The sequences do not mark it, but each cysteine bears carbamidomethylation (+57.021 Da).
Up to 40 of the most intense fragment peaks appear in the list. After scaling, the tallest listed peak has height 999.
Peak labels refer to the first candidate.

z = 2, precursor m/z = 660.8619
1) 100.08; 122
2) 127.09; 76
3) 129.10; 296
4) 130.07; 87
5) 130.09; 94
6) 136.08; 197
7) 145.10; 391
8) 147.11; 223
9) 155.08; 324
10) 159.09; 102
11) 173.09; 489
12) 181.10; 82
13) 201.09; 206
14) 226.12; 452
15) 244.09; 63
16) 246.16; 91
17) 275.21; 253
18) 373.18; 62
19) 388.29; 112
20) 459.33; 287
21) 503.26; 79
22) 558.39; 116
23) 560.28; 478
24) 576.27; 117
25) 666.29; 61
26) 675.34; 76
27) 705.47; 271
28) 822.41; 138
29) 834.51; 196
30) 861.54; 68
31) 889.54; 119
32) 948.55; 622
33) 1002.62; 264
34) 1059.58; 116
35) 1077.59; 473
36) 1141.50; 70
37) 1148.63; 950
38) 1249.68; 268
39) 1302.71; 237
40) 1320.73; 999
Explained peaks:
147.11: y1
275.21: y2
388.29: y3
459.33: y4
558.39: y5
705.47: y6
834.51: y7
948.55: y8
1077.59: y9
1148.63: y10
1249.68: y11
173.09: b2
129.10: y1-H2O
130.09: y1-NH3
1059.58: y9-H2O
155.08: b2-H2O
226.12: b3-H2O
145.10: a2
201.09: AE internal
244.09: EN internal
Rank 1: ATAENEFVALKK, probability 98%
Molecular formula: C59H97N15O19
Error: +0.6 ppm
Share of listed intensity explained: 64%
Backbone bonds with an ion: 11 of 11
Precursor neutral mass: 1319.709 Da

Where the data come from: Source organism: Arabidopsis thaliana. Sample conditions: strain: Col-0; material: root; treatment: biotin 150 µM, 1 h; extract: streptavidin pull-down of biotinylated proteins. Digestion: trypsin. Run on Q Exactive HF. The peak lists were processed by MaxQuant, which moves fragments of known charge to their 1+ m/z.